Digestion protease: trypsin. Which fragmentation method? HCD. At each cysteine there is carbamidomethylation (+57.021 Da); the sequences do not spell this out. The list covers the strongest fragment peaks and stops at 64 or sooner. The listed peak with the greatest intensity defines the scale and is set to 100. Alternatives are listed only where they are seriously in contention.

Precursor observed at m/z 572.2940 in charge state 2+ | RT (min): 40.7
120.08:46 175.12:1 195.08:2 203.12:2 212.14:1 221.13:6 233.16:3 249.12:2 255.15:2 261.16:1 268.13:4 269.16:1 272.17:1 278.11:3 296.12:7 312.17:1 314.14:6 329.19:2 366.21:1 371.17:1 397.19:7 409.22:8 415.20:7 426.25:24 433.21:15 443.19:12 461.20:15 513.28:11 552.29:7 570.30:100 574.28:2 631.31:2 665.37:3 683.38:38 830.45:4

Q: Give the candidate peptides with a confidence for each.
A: (-17.03)-QTTFLGSPGPR
Confidence: 99%
Runners-up: nothing close

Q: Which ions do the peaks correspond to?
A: 120.08 imm F, 175.12 y1, 195.08 b2-H2O, 221.13 internal TF-CO, 233.16 internal FL-CO, 249.12 internal TF, 255.15 y2-NH3, 261.16 internal FL, 272.17 y2, 296.12 b3-H2O, 312.17 y3-NH3, 314.14 b3, 329.19 y3, 409.22 y4-NH3, 426.25 y4, 433.21 a4, 443.19 b4-H2O, 461.20 b4, 513.28 y5, 552.29 y6-H2O, 570.30 y6, 574.28 b5, 631.31 b6, 665.37 y7-H2O, 683.38 y7, 830.45 y8